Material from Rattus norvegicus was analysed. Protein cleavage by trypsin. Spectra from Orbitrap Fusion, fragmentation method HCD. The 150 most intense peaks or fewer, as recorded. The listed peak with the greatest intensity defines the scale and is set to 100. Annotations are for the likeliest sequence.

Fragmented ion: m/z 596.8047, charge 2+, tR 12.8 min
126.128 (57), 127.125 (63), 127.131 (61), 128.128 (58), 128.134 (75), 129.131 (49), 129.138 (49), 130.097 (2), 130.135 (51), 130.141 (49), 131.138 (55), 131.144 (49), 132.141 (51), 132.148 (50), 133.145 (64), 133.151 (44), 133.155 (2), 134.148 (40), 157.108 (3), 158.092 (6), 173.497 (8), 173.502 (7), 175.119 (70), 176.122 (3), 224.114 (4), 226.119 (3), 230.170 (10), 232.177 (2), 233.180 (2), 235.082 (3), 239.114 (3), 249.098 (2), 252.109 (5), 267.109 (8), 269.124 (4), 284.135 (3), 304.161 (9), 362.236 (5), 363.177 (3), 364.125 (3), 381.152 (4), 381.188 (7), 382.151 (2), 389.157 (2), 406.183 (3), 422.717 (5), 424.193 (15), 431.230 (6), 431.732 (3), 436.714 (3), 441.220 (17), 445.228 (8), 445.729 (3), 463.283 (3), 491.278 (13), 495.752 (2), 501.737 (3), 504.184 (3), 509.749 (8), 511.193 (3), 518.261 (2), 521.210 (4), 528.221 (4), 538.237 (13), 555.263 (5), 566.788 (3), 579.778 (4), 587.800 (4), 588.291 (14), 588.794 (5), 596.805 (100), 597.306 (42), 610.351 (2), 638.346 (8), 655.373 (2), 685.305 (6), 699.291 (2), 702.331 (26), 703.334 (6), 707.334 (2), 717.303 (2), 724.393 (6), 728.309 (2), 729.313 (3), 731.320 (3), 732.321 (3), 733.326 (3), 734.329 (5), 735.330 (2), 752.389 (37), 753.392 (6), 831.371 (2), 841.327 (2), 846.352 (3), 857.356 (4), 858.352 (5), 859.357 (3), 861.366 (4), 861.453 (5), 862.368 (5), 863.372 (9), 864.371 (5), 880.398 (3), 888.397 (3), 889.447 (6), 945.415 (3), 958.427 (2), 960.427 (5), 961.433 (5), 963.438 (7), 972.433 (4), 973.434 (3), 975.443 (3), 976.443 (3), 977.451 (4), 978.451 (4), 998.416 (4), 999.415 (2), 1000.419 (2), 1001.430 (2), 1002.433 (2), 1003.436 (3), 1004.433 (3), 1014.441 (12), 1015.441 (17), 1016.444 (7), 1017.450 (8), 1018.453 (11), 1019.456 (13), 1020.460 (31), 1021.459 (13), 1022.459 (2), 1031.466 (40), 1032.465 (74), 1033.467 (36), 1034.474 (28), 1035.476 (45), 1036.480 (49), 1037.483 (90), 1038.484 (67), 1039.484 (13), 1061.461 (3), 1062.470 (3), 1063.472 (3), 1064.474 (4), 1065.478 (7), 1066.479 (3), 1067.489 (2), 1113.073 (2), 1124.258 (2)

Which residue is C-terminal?
R, arginine.

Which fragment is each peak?
y1 +R 175.119, y2 +E 304.161, y3 +H 441.220, y4 +N 555.263, y5 +F 702.331, y6 +E 831.371, b1 +(tmtpro)-G 362.236, b2 +E 491.278, b3 +F 638.346, b4 +N 752.389, b5 +H 889.447, b5^2+ 445.228, b6^2+ +E 509.749, y1-H2O 157.108, y1-NH3 158.092, y3-NH3 424.193, y4-NH3 538.237, y5-NH3 685.305, b5-NH3^2+ 436.714, a2 463.283, a3 610.351, a4 724.393, a5 861.453, p-H2O^2+ 587.800, p-NH3^2+ 588.291, p^2+ 596.805, int(NHE) 381.152, int(EFNH) 528.221, tag reporter 126.128, tag reporter 127.125, tag reporter 127.131, tag reporter 128.128, tag reporter 128.134, tag reporter 129.131, tag reporter 129.138, tag reporter 130.135, tag reporter 130.141, tag reporter 131.138, tag reporter 131.144, tag reporter 132.141, tag reporter 132.148, tag reporter 133.145, tag reporter 133.151, tag reporter 133.155, tag reporter 134.148, y1 M+1 176.122, int(NHE) M+1 382.151, b5^2+ M+1 445.729, p-NH3^2+ M+1 588.794, p^2+ M+1 597.306, y5 M+1 703.334, b4 M+1 753.392

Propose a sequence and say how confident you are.
(tmtpro)-GEFNHER (very strong, 99%)

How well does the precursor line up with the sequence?
The computed m/z is 596.8051; the error is therefore -0.7 ppm.

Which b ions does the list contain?
b1, b2, b3, b4, b5 and b6.

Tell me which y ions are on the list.
y1, y2, y3, y4, y5 and y6.